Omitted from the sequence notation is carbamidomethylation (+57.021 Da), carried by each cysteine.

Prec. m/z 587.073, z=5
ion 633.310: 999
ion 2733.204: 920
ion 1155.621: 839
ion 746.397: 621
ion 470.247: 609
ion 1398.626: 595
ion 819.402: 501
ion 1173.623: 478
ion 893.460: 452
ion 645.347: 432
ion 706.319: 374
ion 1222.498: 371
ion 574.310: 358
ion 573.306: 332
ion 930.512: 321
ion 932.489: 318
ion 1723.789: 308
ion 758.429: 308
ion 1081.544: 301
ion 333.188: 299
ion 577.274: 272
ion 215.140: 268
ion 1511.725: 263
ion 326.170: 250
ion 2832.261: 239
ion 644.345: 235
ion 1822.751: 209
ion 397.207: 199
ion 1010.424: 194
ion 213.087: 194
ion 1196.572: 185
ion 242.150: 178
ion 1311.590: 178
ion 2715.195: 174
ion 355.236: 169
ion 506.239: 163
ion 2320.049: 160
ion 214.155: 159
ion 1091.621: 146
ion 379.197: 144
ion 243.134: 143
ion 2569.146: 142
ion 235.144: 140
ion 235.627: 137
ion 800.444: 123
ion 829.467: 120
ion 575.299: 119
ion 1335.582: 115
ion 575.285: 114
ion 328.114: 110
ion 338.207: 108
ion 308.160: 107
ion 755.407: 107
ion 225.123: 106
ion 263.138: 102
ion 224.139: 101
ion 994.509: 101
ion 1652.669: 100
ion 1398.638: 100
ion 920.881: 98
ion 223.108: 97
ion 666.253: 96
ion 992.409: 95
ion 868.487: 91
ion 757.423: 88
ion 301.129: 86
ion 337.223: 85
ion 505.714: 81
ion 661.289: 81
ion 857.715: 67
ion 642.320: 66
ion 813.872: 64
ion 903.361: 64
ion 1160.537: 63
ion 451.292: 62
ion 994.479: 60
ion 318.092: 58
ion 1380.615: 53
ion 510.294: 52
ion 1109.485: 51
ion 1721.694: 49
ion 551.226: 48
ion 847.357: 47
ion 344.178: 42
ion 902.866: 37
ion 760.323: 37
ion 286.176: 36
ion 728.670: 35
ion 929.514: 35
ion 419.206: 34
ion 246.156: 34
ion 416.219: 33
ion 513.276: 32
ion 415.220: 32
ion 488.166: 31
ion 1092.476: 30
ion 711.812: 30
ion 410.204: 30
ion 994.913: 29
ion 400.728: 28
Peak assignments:
246.156	y2
333.188	y3
470.247	y4
235.627	y4++
633.310	y5
746.397	y6
893.460	y7
994.509	y8
1081.544	y9
1196.572	y10
1311.590	y11
1398.626	y12
813.872	y14++
1723.789	y15
2320.049	y20
1160.537	y20++
2733.204	y23
2832.261	y24
1380.615	y12-H2O
2715.195	y23-H2O
318.092	int(SDD)
326.170	int(PDI)
328.114	int(DPD)
551.226	int(YSYH)
Candidate: VVYSYHDTKDPDISDDSTFLYHSAR, high
PTMs: none | Formula: C130H187N33O45 | Calculated monoisotopic mass: 2930.3359 Da | Matched intensity: 38% | Backbone bonds with an ion: 16 of 24 | From protein: DOMON domain-containing protein (NEMVEDRAFT_v1g93717, A7RU62) | Protein positions: 116-140 | Taxon: Nematostella vectensis | Precursor neutral mass: 2930.329 Da

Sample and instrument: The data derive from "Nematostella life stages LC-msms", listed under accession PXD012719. Sampled organism(s): Nematostella vectensis. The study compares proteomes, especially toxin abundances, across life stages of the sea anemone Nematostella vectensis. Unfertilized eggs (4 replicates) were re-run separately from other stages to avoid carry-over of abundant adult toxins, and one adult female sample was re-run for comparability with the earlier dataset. Digestion was done with trypsin. The mass spectrometer used for acquisition was Q Exactive. Peaks come from MaxQuant's processed lists, in which most multiply charged fragments are given as 1+.